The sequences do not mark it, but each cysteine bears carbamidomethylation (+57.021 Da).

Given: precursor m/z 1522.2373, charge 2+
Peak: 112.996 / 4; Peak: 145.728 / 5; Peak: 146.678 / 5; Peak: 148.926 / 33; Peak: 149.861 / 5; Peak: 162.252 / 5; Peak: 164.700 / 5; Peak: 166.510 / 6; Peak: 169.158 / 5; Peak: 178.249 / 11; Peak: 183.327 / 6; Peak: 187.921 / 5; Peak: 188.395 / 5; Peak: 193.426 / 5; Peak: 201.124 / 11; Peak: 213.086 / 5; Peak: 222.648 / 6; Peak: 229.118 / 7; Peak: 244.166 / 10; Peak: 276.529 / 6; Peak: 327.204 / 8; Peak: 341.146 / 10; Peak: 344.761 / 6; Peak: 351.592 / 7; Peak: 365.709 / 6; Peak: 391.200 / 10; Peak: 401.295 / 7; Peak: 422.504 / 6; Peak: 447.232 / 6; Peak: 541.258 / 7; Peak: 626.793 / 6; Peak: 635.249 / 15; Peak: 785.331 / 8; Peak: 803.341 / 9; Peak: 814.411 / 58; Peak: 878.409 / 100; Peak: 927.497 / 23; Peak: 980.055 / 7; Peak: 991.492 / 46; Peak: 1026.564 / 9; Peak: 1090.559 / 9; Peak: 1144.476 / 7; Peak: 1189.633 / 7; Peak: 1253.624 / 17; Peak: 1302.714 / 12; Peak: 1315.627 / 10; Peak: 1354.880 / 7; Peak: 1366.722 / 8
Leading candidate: DLETQSEITANLM(ox)SQLYVLPNFEM(ox)PK, probability 90%
Elemental formula: C133H211N31O46S2; Precursor error: +1.1 ppm; Residues the ladder does not order: D1-L2, E3-E7, I8-L12, M13-L16, P20-E23, P25-K26
Assignments: y7 (878.409) | y7-CH4SO (814.411) | y8 (991.492) | y8-CH4SO (927.497) | y10 (1253.624) | internal PNFEM(ox) (635.249) | y11-CH4SO (1302.714) | a2 (201.124) | y2 (244.166) | y3 (391.200) | b12 (1315.627) | y9 (1090.559) | b7 (803.341) | y9-CH4SO (1026.564) | b7-H2O (785.331) | y3-CH4SO (327.204) | y10-CH4SO (1189.633) | b2 (229.118)

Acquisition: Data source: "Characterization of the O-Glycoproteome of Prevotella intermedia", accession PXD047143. The analysed material came from Prevotella intermedia ATCC 25611 = DSM 20706. Recorded for this sample: strain: ATCC 25611. Digestion: trypsin. Tandem mass spectra were obtained on Orbitrap Fusion Lumos.